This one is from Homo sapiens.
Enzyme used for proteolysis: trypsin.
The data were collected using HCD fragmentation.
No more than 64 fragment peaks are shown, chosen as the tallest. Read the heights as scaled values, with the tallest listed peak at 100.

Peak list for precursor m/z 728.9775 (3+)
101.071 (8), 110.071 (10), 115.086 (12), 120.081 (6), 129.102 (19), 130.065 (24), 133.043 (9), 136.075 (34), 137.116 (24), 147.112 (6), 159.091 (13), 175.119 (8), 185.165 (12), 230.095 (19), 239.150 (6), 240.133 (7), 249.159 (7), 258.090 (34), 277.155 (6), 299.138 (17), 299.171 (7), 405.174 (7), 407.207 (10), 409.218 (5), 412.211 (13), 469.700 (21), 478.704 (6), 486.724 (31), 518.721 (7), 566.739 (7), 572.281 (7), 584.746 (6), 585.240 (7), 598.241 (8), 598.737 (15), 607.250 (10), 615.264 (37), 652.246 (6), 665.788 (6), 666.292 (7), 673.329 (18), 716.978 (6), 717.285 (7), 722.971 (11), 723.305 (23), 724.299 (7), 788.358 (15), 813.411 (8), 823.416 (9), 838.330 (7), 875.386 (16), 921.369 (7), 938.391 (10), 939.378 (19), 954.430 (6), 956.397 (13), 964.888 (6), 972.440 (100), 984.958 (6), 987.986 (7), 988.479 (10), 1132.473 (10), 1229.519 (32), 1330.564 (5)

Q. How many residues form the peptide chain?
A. 17 amino acid residues.

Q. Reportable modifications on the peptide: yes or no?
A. Yes. Modification entry: carbamidomethylation on C3 and carbamidomethylation on C9.

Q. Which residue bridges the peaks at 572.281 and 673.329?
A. The spacing of 101.048 matches threonine (T), whose residue mass is 101.048.

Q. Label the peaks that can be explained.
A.
- 101.071: a1
- 110.071: imm. H
- 120.081: b2-H2O 2+
- 133.043: imm. C(cam)
- 136.075: imm. Y
- 159.091: imm. W
- 175.119: y1
- 230.095: int. PC(cam)-CO
- 239.150: b2-H2O
- 240.133: b2-NH3
- 258.090: int. PC(cam)
- 409.218: y3
- 469.700: b7-H2O 2+
- 478.704: b7 2+
- 486.724: y8 2+
- 518.721: b8-NH3 2+
- 566.739: y9 2+
- 572.281: y4
- 598.241: b9-H2O 2+
- 598.737: b9-NH3 2+
- 607.250: b9 2+
- 615.264: y10 2+
- 652.246: b5-NH3
- 665.788: y11 2+
- 666.292: y11 2+ M+1
- 673.329: y5
- 722.971: precursor-H2O 3+
- 723.305: precursor-NH3 3+
- 788.358: y6
- 838.330: b6-NH3
- 875.386: y7
- 938.391: b7-H2O
- 939.378: b7-NH3
- 954.430: y8-H2O
- 956.397: b7
- 964.888: y15 2+
- 972.440: y8
- 1132.473: y9
- 1229.519: y10
- 1330.564: y11

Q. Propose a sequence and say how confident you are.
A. QKC(cam)DHWTPC(cam)PSDTYAYR (99%)

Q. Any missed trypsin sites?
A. missed=1; after K2.

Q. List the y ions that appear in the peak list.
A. y1, y3, y4, y5, y6, y7, y8, y9, y10, y11 and y15.